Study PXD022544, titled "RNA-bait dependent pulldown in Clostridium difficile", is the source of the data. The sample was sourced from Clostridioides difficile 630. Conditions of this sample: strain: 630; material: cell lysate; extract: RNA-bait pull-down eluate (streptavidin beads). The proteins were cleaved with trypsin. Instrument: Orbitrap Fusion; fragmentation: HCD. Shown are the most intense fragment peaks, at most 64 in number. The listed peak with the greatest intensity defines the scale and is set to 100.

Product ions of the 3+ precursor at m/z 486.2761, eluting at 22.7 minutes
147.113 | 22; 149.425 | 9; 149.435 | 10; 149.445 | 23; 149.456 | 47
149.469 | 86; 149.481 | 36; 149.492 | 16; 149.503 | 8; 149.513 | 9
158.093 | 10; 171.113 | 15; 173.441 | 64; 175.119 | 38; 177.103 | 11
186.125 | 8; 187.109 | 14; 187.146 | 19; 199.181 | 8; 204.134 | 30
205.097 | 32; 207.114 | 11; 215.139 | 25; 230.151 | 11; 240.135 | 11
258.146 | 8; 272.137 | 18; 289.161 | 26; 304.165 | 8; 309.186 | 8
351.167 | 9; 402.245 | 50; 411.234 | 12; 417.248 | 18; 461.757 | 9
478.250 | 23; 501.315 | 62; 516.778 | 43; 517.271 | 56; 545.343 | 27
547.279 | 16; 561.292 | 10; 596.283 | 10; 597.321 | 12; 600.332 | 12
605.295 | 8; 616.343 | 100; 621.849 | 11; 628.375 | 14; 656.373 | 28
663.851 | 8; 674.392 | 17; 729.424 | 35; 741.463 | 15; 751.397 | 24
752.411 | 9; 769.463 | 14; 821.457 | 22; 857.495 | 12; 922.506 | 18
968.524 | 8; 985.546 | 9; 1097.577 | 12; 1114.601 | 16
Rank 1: LTKEQQLDVINR
Reliability: very high
Modified residues: none
Theoretical neutral mass: 1455.8045 Da
Error: +1.3 ppm
Intensity explained: 34%
Taxon: Clostridioides difficile
Order taken from the database: L1-T2
Assignments:
158.09  y1-17
175.12  y1
187.15  a2
215.14  b2
272.14  y2-17
289.16  y2
402.25  y3
501.32  y4
600.33  b5
616.34  y5
621.85  y10(2+)
663.85  y11-17(2+)
729.42  y6
857.50  y7
968.52  y8-17
985.55  y8
1097.58  y9-17
1114.60  y9